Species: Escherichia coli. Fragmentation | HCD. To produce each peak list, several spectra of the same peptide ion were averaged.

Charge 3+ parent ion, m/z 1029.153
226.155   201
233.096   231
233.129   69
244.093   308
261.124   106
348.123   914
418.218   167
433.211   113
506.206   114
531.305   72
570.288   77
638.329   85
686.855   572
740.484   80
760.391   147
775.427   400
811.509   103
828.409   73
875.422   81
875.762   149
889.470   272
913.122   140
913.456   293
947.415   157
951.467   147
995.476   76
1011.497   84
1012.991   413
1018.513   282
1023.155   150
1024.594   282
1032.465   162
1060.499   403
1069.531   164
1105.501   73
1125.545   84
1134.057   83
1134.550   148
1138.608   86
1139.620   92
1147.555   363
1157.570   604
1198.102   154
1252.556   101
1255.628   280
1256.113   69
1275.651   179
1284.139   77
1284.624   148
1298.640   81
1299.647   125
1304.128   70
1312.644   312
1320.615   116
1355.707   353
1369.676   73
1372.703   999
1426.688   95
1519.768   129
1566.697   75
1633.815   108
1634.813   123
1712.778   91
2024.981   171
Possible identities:
1) TMDIGGDKELPYMN[Deamidated]FPKEENPFLGWR	99%
PTMs: deamidation on N14 | Calculated monoisotopic mass: 3084.4361 Da | Backbone bonds with an ion: 19 of 25 | Order taken from the database: I4-G5, D7-K8, P11-Y12, P21-F22, G24-R26
Peak annotations:
ion	m/z
y11	1372.703
b3	348.123
y11 2+	686.855
b10	1060.499
y6	775.427
y9	1147.555
EN internal	244.093
y23 3+	913.456
y8	1018.513
y7	889.470
b2	233.096
PK internal	226.155
y10	1275.651
y3	418.218
b9	947.415
precursor-H2O 3+	1023.155
y21 2+	1284.624
y18 2+	1134.550
y12 2+	760.391
y12	1519.768
y13	1634.813
b12	1320.615
PY internal	261.124
y10 2+	638.329
y18-H2O 2+	1125.545
y25 3+	995.476
b14	1566.697
y23 2+	1369.676
y4	531.305
y22-H2O 2+	1304.128
PY-CO internal	233.129
y20 2+	1256.113